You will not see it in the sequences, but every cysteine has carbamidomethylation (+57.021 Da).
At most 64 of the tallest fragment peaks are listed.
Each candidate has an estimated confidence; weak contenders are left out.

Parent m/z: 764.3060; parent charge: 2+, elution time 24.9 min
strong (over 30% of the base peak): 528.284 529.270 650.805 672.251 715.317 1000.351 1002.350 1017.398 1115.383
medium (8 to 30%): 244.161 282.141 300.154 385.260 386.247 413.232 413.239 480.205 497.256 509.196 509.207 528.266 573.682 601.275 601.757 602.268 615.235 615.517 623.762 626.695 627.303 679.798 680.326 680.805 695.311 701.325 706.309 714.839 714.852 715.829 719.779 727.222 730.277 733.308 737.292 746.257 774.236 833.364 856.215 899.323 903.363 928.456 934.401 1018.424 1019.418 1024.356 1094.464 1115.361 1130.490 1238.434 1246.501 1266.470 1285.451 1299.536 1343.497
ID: ALDIDSDEES[Phospho]EPK (0.70); alternatively ALDIDS[Phospho]DEESEPK (0.25)
Source protein: Rho guanine nucleotide exchange factor 26 (ARHGEF26, Q96DR7) | Organism: Homo sapiens | Neutral mass: 1526.597 Da
Ion assignments for the first candidate:
y(9)-H3PO4: 1017.398
y(11)++: 672.251
y(9): 1115.383
p-H3PO4++: 715.317
y(8): 1000.351
b(3): 300.154
b(4): 413.239
y(10)-H3PO4: 1130.490
b(5): 528.266
y(11): 1343.497
y(9)-H3PO4++: 509.207
y(12)-H3PO4++: 679.798
y(2): 244.161
y(12)-H2O++: 719.779
b(3)-H2O: 282.141

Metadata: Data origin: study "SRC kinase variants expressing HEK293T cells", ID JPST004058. The specimen is from Homo sapiens. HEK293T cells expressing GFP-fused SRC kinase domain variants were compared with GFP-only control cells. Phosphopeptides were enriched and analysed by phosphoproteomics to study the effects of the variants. Sample conditions: strain: HEK293T; material: cell lysate; extract: TiO2 phosphopeptide enrichment. Protease: trypsin.